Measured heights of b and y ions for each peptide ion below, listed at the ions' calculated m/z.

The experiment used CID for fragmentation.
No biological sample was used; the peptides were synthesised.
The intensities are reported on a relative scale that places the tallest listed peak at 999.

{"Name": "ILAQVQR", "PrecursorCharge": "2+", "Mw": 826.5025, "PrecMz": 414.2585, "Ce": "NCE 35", "ions": [[175.119, 130, "y1"], [227.175, 350, "b2"], [265.656, 20, "y4^2"], [298.213, 50, "b3"], [301.174, 40, "y5^2"], [303.178, 80, "y2"], [357.716, 60, "y6^2"], [402.246, 140, "y3"], [426.271, 40, "b4"], [525.340, 60, "b5"], [530.305, 130, "y4"], [601.342, 999, "y5"], [653.398, 40, "b6"], [714.426, 70, "y6"]]}

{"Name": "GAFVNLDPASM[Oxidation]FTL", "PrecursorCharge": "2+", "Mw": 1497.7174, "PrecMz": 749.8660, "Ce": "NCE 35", "ions": [[233.150, 20, "y2"], [276.134, 80, "b3"], [375.203, 170, "b4"], [380.218, 30, "y3"], [489.246, 50, "b5"], [527.253, 50, "y4"], [602.330, 609, "b6"], [614.285, 170, "y5"], [685.323, 300, "y6"], [717.357, 659, "b7"], [782.375, 879, "y7"], [885.446, 170, "b9"], [897.402, 999, "y8"], [972.479, 50, "b10"], [1010.486, 70, "y9"], [1119.514, 80, "b11"], [1124.529, 599, "y10"], [1223.598, 50, "y11"], [1266.582, 100, "b12"]]}

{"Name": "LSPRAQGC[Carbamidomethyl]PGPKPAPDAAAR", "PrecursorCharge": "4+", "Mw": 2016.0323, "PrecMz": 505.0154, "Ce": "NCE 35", "ions": [[201.123, 40, "b2"], [383.212, 50, "y12^3"], [388.230, 10, "y4"], [435.716, 60, "b8^2"], [455.563, 110, "y14^3"], [574.315, 180, "y12^2"], [600.310, 30, "y6"], [606.313, 999, "y18^3"], [635.323, 80, "y19^3"], [709.372, 20, "b14^2"]]}

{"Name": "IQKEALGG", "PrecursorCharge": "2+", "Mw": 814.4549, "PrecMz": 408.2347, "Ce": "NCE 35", "ions": [[133.061, 70, "y2"], [242.150, 310, "b2"], [246.145, 30, "y3"], [342.208, 90, "b6^2"], [351.693, 70, "y7^2"], [370.245, 110, "b3"], [446.225, 30, "y5"], [499.287, 20, "b4"], [570.325, 40, "b5"], [574.320, 999, "y6"], [683.409, 170, "b6"], [702.378, 220, "y7"]]}

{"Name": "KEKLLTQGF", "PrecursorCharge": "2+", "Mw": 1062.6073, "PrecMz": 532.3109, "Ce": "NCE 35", "ions": [[166.086, 193, "y1"], [223.108, 226, "y2"], [258.145, 97, "b2"], [351.166, 226, "y3"], [357.231, 32, "b6^2"], [386.240, 226, "b3"], [403.742, 290, "y7^2"], [421.261, 354, "b7^2"], [449.771, 548, "b8^2"], [452.214, 644, "y4"], [499.324, 387, "b4"], [565.298, 290, "y5"], [612.408, 999, "b5"], [678.382, 226, "y6"], [713.456, 419, "b6"], [806.477, 451, "y7"], [841.514, 419, "b7"], [898.536, 161, "b8"], [935.520, 806, "y8"]]}

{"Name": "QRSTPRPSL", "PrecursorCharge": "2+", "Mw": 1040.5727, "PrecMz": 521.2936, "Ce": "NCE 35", "ions": [[219.134, 34, "y2"], [285.167, 138, "b2"], [316.187, 310, "y3"], [363.704, 758, "b6^2"], [372.199, 69, "b3"], [412.230, 69, "b7^2"], [455.746, 999, "b8^2"], [457.264, 103, "y8^2"], [472.288, 34, "y4"], [473.247, 172, "b4"], [569.341, 413, "y5"], [570.299, 138, "b5"], [670.388, 138, "y6"], [726.401, 69, "b6"], [757.420, 448, "y7"]]}

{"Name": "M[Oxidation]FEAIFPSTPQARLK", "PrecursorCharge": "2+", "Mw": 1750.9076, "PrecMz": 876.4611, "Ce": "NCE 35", "ions": [[295.111, 62, "b2"], [424.154, 94, "b3"], [495.191, 156, "b4"], [572.827, 62, "y10^2"], [608.275, 125, "b5"], [664.888, 125, "y12^2"], [712.446, 281, "y6"], [729.409, 94, "y13^2"], [755.343, 156, "b6"], [803.408, 94, "b14^2"], [813.494, 343, "y7"], [852.396, 62, "b7"], [900.526, 62, "y8"], [997.579, 999, "y9"], [1040.476, 62, "b9"], [1144.647, 593, "y10"], [1257.731, 94, "y11"], [1328.769, 62, "y12"]]}

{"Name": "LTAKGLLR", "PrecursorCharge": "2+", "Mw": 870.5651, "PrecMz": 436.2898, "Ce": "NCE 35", "ions": [[175.119, 77, "y1"], [215.139, 115, "b2"], [288.203, 38, "y2"], [293.705, 115, "y5^2"], [329.224, 577, "y6^2"], [379.748, 768, "y7^2"], [401.287, 77, "y3"], [414.271, 269, "b4"], [458.309, 999, "y4"], [586.404, 346, "y5"], [657.441, 653, "y6"], [697.461, 77, "b7"], [758.488, 38, "y7"]]}

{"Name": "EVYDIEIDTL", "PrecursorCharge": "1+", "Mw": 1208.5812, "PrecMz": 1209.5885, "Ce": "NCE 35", "ions": [[392.182, 10, "b3"], [507.209, 50, "b4"], [590.303, 30, "y5"], [620.293, 160, "b5"], [703.387, 60, "y6"], [749.335, 480, "b6"], [818.414, 30, "y7"], [862.419, 649, "b7"], [977.446, 390, "b8"], [981.478, 80, "y8"], [1078.494, 999, "b9"], [1080.546, 40, "y9"]]}

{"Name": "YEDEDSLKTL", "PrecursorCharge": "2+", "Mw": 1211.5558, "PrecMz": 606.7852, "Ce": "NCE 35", "ions": [[233.150, 340, "y2"], [293.113, 420, "b2"], [361.245, 310, "y3"], [408.140, 160, "b3"], [474.329, 90, "y4"], [490.714, 30, "b8^2"], [525.253, 10, "y9^2"], [537.183, 90, "b4"], [541.238, 350, "b9^2"], [561.361, 200, "y5"], [652.210, 130, "b5"], [676.388, 210, "y6"], [739.242, 60, "b6"], [805.430, 140, "y7"], [852.326, 430, "b7"], [920.457, 999, "y8"], [980.421, 579, "b8"], [1049.500, 70, "y9"], [1081.468, 170, "b9"]]}

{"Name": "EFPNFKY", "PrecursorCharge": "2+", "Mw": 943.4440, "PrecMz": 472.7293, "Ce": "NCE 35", "ions": [[182.081, 210, "y1"], [277.118, 110, "b2"], [310.176, 490, "y2"], [334.674, 999, "y5^2"], [374.171, 20, "b3"], [382.192, 10, "b6^2"], [457.245, 150, "y3"], [488.214, 10, "b4"], [571.287, 90, "y4"], [668.340, 390, "y5"], [763.377, 70, "b6"]]}

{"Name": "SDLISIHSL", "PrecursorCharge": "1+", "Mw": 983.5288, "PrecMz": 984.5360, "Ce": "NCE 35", "ions": [[316.150, 20, "b3"], [356.193, 500, "y3"], [429.234, 40, "b4"], [469.277, 80, "y4"], [516.266, 70, "b5"], [556.309, 280, "y5"], [629.350, 70, "b6"], [669.393, 100, "y6"], [766.409, 999, "b7"], [782.477, 519, "y7"], [853.441, 959, "b8"]]}

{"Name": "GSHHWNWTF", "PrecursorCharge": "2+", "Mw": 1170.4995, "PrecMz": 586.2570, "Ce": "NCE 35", "ions": [[267.134, 140, "y2"], [419.179, 50, "b4"], [453.213, 170, "y3"], [503.718, 999, "b8^2"], [514.230, 20, "y7^2"], [557.746, 20, "y8^2"], [567.256, 40, "y4"], [605.258, 40, "b5"], [719.301, 110, "b6"], [753.336, 20, "y5"], [890.394, 10, "y6"], [905.380, 190, "b7"], [1006.428, 40, "b8"]]}